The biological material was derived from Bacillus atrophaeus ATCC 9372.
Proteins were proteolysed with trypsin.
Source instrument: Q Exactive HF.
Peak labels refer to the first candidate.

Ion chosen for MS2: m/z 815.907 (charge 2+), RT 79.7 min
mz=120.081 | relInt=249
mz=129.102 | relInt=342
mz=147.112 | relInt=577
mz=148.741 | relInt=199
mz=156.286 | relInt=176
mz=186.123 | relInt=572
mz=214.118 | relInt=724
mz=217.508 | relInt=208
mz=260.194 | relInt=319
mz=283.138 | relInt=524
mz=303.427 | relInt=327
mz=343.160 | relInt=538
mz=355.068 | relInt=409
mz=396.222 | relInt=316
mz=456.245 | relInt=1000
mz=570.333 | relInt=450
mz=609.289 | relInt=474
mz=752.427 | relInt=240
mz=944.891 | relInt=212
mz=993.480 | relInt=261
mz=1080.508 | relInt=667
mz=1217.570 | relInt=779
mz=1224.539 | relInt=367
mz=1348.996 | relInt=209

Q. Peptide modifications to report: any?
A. No.

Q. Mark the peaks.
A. y1 (147.112), y2 (260.194), y8 (993.480), y9 (1080.508), y10 (1217.570), y10++ (609.289), b2 (214.118), b11 (1224.539), y1-H2O (129.102), b3-H2O (283.138), b4-H2O (396.222), a2 (186.123), internal DNL (343.160), imm(F) (120.081)

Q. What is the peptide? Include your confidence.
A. NVSIHSDDNLEFLK, probability 0.99

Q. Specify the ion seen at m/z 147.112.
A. m/z 147.112 represents y1, namely the last residue (K), charge 1+.

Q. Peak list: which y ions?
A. y1, y2, y8, y9 and y10.

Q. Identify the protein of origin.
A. Na+-efflux ABC transporter (ATP-binding protein) (BATR1942_02570, A0ABM5LU78), residues 224 to 237.

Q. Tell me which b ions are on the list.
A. b2 and b11.